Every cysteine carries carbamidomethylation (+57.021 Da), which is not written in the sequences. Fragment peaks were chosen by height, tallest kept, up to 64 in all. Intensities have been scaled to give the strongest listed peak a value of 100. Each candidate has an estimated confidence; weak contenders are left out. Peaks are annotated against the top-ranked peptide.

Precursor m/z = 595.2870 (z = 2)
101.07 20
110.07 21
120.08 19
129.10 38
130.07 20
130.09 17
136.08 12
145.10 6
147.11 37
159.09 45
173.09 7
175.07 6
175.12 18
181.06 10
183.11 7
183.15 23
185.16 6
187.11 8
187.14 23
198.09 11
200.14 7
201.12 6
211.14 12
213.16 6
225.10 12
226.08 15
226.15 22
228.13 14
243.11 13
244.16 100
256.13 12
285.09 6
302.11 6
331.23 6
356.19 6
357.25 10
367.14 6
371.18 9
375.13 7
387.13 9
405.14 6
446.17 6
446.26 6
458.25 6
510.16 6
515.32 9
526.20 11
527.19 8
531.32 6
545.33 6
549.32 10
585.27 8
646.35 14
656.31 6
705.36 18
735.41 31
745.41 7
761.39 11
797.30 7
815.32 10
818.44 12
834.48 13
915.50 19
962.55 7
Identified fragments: 147.11 (y1 +K) | 244.16 (y2 +P) | 357.25 (y3 +L) | 515.32 (y5 +SA) | 646.35 (y6 +M) | 761.39 (y7 +D) | 243.11 (b2 +QN) | 129.10 (y1-18) | 130.09 (y1-17) | 226.15 (y2-18) | 225.10 (b2-18) | 226.08 (b2-17) | 526.20 (b4-18) | 527.19 (b4-17) | 815.32 (b7-18) | 101.07 (a1) | 405.14 (int(DMSA)) | 159.09 (W immonium)
Peptide: QNWDMSALPK [99%]
Modifications: none
Formula: C52H80N14O16S
Precursor error: -0.2 ppm
Cleavages seen: 7 of 9
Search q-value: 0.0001
Protein's organism: Neurospora crassa
Measured neutral mass: 1188.559 Da
Order not shown by the fragments: Q1-N2, S6-A7

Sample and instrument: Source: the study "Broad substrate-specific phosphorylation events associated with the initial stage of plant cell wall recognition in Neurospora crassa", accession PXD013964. Sample source (organism): Neurospora crassa. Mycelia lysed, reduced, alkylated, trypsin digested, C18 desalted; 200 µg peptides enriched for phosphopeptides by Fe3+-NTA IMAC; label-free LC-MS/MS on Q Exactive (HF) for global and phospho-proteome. Recorded for this sample: strain: FGSC 2489; genotype: wild type; medium: Vogel's salts, pre-grown on 2% sucrose; treatment: glucomannodextrins; dose: 2 mM; time: 2 minute. The protease used was trypsin.